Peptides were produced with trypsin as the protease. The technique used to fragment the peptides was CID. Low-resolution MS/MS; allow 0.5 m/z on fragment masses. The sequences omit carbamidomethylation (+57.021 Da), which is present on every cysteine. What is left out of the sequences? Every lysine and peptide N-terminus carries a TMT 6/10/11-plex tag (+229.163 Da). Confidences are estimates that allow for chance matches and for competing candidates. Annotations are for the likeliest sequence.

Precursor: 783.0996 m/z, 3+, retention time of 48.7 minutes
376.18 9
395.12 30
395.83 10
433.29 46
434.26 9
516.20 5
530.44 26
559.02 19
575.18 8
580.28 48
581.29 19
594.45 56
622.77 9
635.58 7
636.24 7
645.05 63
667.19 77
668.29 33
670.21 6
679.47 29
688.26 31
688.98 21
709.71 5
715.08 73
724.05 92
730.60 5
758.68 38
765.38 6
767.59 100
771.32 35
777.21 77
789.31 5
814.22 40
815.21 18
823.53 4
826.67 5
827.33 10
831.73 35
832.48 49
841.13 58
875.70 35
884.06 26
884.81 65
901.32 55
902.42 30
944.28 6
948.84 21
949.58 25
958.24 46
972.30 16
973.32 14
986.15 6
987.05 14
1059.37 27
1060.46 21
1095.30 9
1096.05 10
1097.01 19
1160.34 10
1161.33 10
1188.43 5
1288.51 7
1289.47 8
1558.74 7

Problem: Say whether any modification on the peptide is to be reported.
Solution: Negative.

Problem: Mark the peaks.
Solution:
376.18,y1+
433.29,y2+
580.28,y3+
667.19,y4+
814.22,y5+
901.32,y6+
972.30,y7+
1160.34,y9+
1558.74,y14+
789.31,b3+
395.12,b3++
594.45,b8++
688.26,b10++
724.05,b11++
767.59,b12++
841.13,b13++
884.81,b14++
958.24,b15++
986.15,b16++
679.47,b10-H2O++
831.73,b13-H2O++
948.84,b15-H2O++
530.44,y8++ or b6++
559.02,b7++ or a1+
645.05,y11++ or b9++
1059.37,y8+ or b6+
777.21,parent-H2O+++
434.26,y2+ 13C
581.29,y3+ 13C
668.29,y4+ 13C
815.21,y5+ 13C
902.42,y6+ 13C

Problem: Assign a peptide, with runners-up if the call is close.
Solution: KSDAAQGATSASFSFGK (firm, 99%)

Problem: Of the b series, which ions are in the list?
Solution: b3, b8, b10, b11, b12, b13, b14, b15 and b16.

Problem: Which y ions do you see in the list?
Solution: y1, y2, y3, y4, y5, y6, y7, y9 and y14.

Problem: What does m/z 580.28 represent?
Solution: m/z 580.28 is labelled y3+, which refers to the last 3 residues (FGK), charge 1+.